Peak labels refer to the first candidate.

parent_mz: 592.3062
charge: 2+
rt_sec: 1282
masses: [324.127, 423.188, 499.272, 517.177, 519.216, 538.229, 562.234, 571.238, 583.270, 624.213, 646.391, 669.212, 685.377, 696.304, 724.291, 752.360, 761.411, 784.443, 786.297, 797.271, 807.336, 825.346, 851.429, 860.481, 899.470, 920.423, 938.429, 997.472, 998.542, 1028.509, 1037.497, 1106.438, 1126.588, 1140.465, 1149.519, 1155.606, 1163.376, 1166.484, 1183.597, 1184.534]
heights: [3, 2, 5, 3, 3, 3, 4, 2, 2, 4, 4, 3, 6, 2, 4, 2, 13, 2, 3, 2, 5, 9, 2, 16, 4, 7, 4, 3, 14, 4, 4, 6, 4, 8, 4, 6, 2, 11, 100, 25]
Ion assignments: y5+ at 646.391; y6+ +D at 761.411; y7+ +V at 860.481; y8++ +H at 499.272; y9+ +E at 1126.588; b3+ +GEH at 324.127; b5+ +VD at 538.229; b6+ +W at 724.291; b7+ +T at 825.346; b8+ +I at 938.429; b9+ +V at 1037.497; b7-H2O+ at 807.336; b8-H2O+ at 920.423; a6+ at 696.304; precursor+ at 1183.597
Peptide matches:
1. GEHVDWTIVK 0.99
PTMs: none
Precursor error: -4.6 ppm
Explained intensity: 59%
Cleavages seen: 9 of 9
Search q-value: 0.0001
Neutral mass: 1182.598 Da

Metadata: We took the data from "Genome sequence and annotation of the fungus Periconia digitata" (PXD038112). Derived from Periconia digitata. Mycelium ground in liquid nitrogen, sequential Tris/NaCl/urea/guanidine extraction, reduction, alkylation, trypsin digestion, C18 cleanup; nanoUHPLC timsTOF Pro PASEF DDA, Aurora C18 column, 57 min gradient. Sample details: strain: Y3 (CNCM I-4278); material: mycelium. Enzymatic digestion was performed using trypsin. The instrument was timsTOF Pro.